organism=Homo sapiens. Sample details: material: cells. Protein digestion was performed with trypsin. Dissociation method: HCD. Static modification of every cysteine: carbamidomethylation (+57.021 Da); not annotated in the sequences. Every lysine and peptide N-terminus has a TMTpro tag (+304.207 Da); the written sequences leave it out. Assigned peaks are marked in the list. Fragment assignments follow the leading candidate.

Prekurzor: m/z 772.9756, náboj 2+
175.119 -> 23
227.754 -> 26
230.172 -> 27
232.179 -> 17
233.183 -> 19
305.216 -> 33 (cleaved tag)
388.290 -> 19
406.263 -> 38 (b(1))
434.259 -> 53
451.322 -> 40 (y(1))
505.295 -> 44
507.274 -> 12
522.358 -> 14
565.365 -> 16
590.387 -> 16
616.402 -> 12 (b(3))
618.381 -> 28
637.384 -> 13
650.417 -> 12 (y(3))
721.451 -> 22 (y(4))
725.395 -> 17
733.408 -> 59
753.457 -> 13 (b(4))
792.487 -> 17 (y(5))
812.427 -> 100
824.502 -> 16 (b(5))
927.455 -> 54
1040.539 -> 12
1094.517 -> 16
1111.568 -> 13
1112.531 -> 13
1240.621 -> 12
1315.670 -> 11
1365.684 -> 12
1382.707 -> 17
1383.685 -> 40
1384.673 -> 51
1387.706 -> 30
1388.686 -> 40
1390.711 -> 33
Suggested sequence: TPLHAAAQK
Confidence in the match: 0.98
Modifications: only the fixed ones
Theoretical neutral mass: 1543.9332 Da
Mass error: +2.3 ppm
Matched intensity: 19%
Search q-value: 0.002
Protein: Histone-lysine N-methyltransferase EHMT2 (EHMT2, Q96KQ7)
Location: 687-695
Protein's organism: Homo sapiens
Order not fixed by the main ion series: P2-L3, A7-Q8